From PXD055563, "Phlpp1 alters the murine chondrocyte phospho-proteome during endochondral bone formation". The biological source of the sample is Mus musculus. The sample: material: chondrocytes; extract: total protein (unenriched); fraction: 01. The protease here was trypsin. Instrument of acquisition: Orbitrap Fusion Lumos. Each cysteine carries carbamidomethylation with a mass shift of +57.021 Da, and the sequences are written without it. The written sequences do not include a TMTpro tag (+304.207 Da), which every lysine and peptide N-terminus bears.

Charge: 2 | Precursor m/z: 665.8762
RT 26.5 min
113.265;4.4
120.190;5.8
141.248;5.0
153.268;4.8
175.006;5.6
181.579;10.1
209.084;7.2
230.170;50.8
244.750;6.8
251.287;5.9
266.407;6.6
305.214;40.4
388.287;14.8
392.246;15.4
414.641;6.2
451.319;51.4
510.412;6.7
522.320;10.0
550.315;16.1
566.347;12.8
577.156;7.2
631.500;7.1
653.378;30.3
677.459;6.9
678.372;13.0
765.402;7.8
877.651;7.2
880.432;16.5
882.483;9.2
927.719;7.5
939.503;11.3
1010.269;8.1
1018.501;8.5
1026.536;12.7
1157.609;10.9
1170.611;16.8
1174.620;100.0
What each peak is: y1 +K at 451.319; y2 +D at 566.347; y3 +S at 653.378; y5 +TQ at 882.483; y6 +G at 939.503; b1 +S at 392.246; b3 +GT at 550.315; b4 +Q at 678.372; b5 +S at 765.402; b6 +D at 880.432; a3 at 522.320; cleaved tag at 305.214
Peptide call: SGTQSDK, probability 0.99
Matched intensity: 41%
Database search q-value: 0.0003
From protein: Vigilin (Hdlbp, Q8VDJ3)
Protein positions: 840-846
Measured neutral mass: 1329.738 Da